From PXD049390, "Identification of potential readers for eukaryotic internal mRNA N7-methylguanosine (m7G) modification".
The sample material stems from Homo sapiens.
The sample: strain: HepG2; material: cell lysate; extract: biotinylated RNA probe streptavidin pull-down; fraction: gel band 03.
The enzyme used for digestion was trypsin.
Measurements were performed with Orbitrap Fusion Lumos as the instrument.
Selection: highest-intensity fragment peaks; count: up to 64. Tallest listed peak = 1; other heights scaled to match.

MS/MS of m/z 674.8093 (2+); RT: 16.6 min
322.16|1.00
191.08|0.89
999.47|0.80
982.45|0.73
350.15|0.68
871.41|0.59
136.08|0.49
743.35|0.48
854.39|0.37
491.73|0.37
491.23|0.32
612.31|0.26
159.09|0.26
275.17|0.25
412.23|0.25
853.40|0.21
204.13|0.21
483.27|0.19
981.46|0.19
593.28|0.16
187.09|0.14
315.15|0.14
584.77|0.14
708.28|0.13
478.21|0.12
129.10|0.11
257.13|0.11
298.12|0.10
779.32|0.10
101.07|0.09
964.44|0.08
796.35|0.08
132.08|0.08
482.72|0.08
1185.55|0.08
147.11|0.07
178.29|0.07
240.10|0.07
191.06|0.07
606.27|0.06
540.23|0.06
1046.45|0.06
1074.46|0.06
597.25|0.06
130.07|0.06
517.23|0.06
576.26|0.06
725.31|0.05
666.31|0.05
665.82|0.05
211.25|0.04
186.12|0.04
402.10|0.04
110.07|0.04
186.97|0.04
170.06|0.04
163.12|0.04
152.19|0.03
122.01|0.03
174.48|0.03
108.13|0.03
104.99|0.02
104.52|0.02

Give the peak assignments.
147.11 → y1+
204.13 → y2+
275.17 → y3+
412.23 → y4+
483.27 → y5+
612.31 → y6+
743.35 → y7+
871.41 → y8+
999.47 → y9+
1185.55 → y10+
593.28 → y10++
350.15 → b2+
478.21 → b3+
606.27 → b4+
1074.46 → b8+
129.10 → y1-H2O+
186.12 → y2-H2O+
853.40 → y8-H2O+
854.39 → y8-NH3+
981.46 → y9-H2O+
982.45 → y9-NH3+
491.23 → y9-H2O++
491.73 → y9-NH3++
584.77 → y10-NH3++
322.16 → a2+
1046.45 → a8+
257.13 → internal QQ
315.15 → internal WQ
101.07 → immonium Q
110.07 → immonium H
136.08 → immonium Y
159.09 → immonium W

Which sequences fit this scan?
YWQQMEAHAGK
Match confidence: 99%

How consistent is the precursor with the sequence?
Error in ppm: +0.8 (calculated m/z 674.8088).